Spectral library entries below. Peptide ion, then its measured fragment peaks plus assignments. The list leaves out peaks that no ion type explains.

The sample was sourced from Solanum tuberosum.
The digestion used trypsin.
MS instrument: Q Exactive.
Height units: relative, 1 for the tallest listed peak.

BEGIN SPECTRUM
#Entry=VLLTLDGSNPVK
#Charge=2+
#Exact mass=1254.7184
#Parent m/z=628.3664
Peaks
185.163,1.000 [a2];
213.158,0.899 [b2];
930.490,0.442 [y9];
716.356,0.400 [y7];
343.235,0.354 [y3];
1043.574,0.342 [y10];
829.441,0.332 [y8];
601.330,0.325 [y6];
129.102,0.214 [y1-H2O];
215.139,0.206 [int LT];
147.113,0.134 [y1];
197.129,0.120 [int PV];
409.279,0.067 [b4-H2O];
457.276,0.067 [y4];
1025.565,0.048 [y10-H2O];
440.253,0.045 [y4-NH3];
912.480,0.034 [y9-H2O];
246.179,0.033 [y2];
544.311,0.031 [y5];
513.284,0.028 [y10-H2O^2+];
699.332,0.027 [y7-NH3];
1156.662,0.027 [y11]
END SPECTRUM
Match confidence: 99%